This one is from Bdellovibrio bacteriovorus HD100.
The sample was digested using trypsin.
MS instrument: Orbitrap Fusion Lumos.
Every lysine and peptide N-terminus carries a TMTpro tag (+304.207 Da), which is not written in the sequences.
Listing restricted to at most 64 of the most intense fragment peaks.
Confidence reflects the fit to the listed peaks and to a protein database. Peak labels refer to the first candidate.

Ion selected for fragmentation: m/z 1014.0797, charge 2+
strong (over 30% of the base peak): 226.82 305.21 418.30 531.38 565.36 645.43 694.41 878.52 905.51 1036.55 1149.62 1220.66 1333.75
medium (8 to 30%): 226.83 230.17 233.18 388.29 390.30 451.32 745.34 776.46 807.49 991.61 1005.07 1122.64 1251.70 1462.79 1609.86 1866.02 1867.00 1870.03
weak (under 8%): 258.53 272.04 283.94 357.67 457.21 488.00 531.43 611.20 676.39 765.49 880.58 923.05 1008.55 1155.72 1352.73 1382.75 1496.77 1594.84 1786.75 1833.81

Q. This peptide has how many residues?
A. Residue count: 12.

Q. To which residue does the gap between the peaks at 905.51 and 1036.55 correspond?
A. Taking the difference yields 131.04, in agreement with methionine (M), residue mass 131.04.

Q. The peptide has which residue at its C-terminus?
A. Lysine, K.

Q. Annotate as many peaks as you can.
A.
  418.30 b1
  1036.55 b6
  694.41 y3
  1149.62 b7
  878.52 y5
  905.51 b5
  565.36 y2
  1220.66 b8
  531.38 b2
  645.43 b3
  305.21 intact tag
  1333.75 b9
  776.46 b4
  451.32 y1
  807.49 y4
  991.61 y6
  390.30 a1
  1122.64 y7
  1005.07 precursor-H2O++
  1609.86 y11
  1462.79 b10
  1251.70 y8
  1008.55 a6
  1496.77 y10
  676.39 y3-H2O

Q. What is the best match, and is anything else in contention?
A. LLNMEMLAIENK
Confidence: very high

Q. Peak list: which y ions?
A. y1, y2, y3, y4, y5, y6, y7, y8, y10 and y11.

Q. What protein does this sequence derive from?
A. Uncharacterized protein (Bd2227, Q6MKZ9), residues 45 to 56.